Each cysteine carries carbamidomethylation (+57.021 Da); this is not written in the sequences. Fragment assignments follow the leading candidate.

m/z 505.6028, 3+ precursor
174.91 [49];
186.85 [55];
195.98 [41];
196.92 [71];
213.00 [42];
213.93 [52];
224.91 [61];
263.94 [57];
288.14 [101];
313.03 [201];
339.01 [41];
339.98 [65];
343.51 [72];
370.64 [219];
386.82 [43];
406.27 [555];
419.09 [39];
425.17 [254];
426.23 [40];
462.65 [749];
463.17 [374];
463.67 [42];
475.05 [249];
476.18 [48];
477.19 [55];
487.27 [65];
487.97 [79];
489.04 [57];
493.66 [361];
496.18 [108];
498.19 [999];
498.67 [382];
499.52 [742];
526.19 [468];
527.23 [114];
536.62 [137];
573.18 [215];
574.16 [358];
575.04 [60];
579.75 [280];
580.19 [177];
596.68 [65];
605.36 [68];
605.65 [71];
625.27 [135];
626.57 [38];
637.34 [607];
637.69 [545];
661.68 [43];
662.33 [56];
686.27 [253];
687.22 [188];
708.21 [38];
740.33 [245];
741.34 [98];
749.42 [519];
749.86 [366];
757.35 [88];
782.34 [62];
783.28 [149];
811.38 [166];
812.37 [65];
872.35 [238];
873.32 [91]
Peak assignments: y1 174.91, y2 288.14, y5^2 313.03, b3-18 339.01, y6^2 370.64, y7^2 406.27, y3 425.17, y3 13C 426.23, y8^2 462.65, y9^2 498.19, parent-18^3 499.52, y4 526.19, y4 13C 527.23, b10-18^2 536.62, b5-18 573.18, b5-17 574.16, b5-17 13C 575.04, y10^2 579.75, y5 625.27, y11^2 637.34, b6-18 686.27, y6 740.33, y6 13C 741.34, b7-18 757.35, y7 811.38, y7 13C 812.37, b8-18 872.35, b8-18 13C 873.32
Ranking:
1. QLDYALADVTHLR (0.99)
Monoisotopic mass: 1513.7889 Da
Precursor error: -1.5 ppm
Share of listed intensity explained: 61%
Backbone bonds with an ion: 11 of 12
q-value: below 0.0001
Measured neutral mass: 1513.787 Da
Order not shown by the fragments: Q1-L2

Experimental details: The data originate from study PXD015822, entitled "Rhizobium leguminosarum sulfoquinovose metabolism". Organism: Rhizobium cf. leguminosarum. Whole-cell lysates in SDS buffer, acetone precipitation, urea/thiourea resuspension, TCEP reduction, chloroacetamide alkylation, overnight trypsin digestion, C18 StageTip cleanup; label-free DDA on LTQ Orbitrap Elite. Conditions of this sample: material: whole cell lysate; treatment: sulfoquinovose. Enzymatic digestion was performed using trypsin. Setup: LTQ Orbitrap Elite, CID. The fragment scans are low resolution (about ±0.5 m/z).